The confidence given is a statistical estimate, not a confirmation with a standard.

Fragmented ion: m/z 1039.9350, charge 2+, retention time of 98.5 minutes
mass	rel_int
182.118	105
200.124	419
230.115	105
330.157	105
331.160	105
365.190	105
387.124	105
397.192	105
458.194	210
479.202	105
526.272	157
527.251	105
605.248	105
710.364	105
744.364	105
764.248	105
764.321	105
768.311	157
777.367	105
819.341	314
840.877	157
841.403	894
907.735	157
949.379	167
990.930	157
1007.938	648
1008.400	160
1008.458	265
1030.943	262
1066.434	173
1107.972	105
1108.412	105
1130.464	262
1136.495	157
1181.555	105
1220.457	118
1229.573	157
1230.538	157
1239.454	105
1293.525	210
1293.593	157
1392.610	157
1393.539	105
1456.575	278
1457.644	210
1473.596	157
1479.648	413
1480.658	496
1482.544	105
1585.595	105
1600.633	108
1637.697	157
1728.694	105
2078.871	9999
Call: TAGTYEYYC[+57.0215]EPHQGAGM[+15.9949]K - 0.90
Elemental formula: C89H127N23O31S2; Share of listed intensity explained: 18%; Neutral mass: 2077.855 Da
Marked peaks:
m/z 841.40: y8
m/z 1007.94: parent-CH4SO 2+
m/z 1456.58: y12
m/z 1030.94: parent-H2O 2+
m/z 1130.46: y10
m/z 1293.53: y11
m/z 949.38: b8
m/z 768.31: b7-H2O
m/z 1220.46: b10-H2O
m/z 1600.63: b13
m/z 230.12: b3
m/z 331.16: b4
m/z 605.25: b6-H2O
m/z 1728.69: b15

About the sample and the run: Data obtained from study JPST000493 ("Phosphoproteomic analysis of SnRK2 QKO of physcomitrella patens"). The sample: organism: Physcomitrella patens. The digesting enzyme was trypsin. Measured on TripleTOF 5600.